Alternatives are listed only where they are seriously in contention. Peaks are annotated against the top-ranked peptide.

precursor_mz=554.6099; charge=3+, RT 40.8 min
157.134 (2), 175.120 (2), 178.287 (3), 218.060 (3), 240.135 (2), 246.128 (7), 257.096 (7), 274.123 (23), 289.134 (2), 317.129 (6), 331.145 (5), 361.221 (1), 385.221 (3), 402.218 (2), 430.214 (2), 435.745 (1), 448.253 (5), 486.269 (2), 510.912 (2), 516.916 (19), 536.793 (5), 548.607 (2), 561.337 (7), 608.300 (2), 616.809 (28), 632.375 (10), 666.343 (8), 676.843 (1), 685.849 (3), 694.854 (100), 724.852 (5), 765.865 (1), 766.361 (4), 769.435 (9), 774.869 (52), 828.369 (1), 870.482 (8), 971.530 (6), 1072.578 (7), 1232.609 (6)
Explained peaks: 175.12 = y1, 361.22 = y3, 448.25 = y4, 561.34 = y5, 632.38 = y6, 769.44 = y7, 385.22 = y7^2+, 870.48 = y8, 435.75 = y8^2+, 971.53 = y9, 486.27 = y9^2+, 1072.58 = y10, 536.79 = y10^2+, 1232.61 = y11, 616.81 = y11^2+, 666.34 = y12^2+, 694.85 = y13^2+, 774.87 = y14^2+, 516.92 = y14^3+, 274.12 = b2, 331.15 = b3, 430.21 = b4, 608.30 = y11-17^2+, 685.85 = y13-18^2+, 765.87 = y14-18^2+, 766.36 = y14-17^2+, 246.13 = a2, 402.22 = a4, 548.61 = precursor-18^3+, 218.06 = C[Carbamidomethyl]G internal, 317.13 = C[Carbamidomethyl]GV internal
Possible identities:
1) IC[Carbamidomethyl]GVC[Carbamidomethyl]TTTHALSSVR: 99%
Modifications: carbamidomethylation on C2 and carbamidomethylation on C5; Elemental formula: C67H116N22O23S2; Theoretical neutral mass: 1660.8025 Da; Explained intensity: 93%; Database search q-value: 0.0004; Protein: Hydrogenase-2 large chain (hybC, P0ACE1); Protein's organism: Escherichia coli; Residues whose order the peaks leave open: S13-V14

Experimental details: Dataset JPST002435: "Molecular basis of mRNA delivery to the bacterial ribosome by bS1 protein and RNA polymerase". The sample derives from Escherichia coli. Sample details: fraction: peptide SEC fraction 11. Proteins were subjected to digestion with trypsin. Instrument and fragmentation method: Orbitrap Fusion Lumos, HCD.